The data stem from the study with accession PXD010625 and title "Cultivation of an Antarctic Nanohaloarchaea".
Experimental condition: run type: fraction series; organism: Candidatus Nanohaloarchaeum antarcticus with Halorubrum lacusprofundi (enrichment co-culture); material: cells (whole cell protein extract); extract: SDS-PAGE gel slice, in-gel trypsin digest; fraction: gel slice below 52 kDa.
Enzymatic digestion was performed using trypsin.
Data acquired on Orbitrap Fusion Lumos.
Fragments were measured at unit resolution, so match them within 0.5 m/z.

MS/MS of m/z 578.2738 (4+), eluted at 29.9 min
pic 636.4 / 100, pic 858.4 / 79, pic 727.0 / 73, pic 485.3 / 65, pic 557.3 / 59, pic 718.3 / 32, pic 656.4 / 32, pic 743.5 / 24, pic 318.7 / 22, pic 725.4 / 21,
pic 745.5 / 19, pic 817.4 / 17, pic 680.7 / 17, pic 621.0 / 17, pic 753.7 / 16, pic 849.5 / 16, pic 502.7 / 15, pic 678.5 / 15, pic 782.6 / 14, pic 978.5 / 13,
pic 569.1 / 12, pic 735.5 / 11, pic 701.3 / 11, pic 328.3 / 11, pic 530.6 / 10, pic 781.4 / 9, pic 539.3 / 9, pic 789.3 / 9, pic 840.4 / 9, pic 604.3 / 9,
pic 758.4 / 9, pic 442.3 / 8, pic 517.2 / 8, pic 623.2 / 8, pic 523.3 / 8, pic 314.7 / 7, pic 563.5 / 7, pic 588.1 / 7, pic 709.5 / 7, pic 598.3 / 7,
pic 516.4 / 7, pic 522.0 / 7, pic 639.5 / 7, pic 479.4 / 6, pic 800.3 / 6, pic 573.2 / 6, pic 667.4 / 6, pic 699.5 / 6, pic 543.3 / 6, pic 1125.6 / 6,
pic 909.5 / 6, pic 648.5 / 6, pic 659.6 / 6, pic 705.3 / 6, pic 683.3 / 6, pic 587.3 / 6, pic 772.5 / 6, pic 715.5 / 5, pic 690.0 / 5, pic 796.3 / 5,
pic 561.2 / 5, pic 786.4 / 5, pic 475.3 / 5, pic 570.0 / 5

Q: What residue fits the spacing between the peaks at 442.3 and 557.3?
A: The distance between the peaks is 115.0, which fits the residue mass of aspartate (D), 115.0.

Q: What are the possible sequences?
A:
1) DRGIDVSDPDDFENVPGHGIR: 99%

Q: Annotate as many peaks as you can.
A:
636.4 y6
858.4 b8
727.0 y13(2+)
485.3 y13(3+)
557.3 b5
656.4 b6
743.5 b7
318.7 y6(2+)
725.4 b7-18
680.7 y19(3+)
621.0 y11(2+)
849.5 y8
678.5 y12(2+)
978.5 y9
735.5 y7
539.3 y5
840.4 b8-18
442.3 b4
563.5 y10(2+)
1125.6 y10

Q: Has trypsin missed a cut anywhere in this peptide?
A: missed=1; after R2.

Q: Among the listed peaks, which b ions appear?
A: b4, b5, b6, b7 and b8.

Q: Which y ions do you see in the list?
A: y5, y6, y7, y8, y9, y10, y11, y12, y13 and y19.